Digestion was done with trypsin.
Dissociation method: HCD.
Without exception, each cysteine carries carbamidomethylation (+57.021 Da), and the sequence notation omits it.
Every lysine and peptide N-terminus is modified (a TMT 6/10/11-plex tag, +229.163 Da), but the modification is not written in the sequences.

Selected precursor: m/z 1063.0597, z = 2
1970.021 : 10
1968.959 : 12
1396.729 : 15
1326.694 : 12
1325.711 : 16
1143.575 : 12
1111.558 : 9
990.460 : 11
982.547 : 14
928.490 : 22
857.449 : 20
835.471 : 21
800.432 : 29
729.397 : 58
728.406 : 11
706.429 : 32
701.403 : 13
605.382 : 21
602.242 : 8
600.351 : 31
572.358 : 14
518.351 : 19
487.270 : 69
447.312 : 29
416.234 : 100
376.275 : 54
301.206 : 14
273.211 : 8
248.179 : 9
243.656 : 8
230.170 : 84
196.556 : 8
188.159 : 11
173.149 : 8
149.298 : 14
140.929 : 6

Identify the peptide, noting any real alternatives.
#1 ADALQ[+0.9840]AGASQFETSAAK | confident

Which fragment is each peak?
376.275 y1, 447.312 y2, 518.351 y3, 605.382 y4, 706.429 y5, 835.471 y6, 982.547 y7, 1396.729 y12, 301.206 b1, 416.234 b2, 487.270 b3, 600.351 b4, 729.397 b5, 800.432 b6, 857.449 b7, 928.490 b8, 1143.575 b10, 273.211 a1, 572.358 a4, 701.403 a5, 230.170 tag ion

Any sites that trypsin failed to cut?
There are none.

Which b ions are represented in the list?
b1, b2, b3, b4, b5, b6, b7, b8 and b10.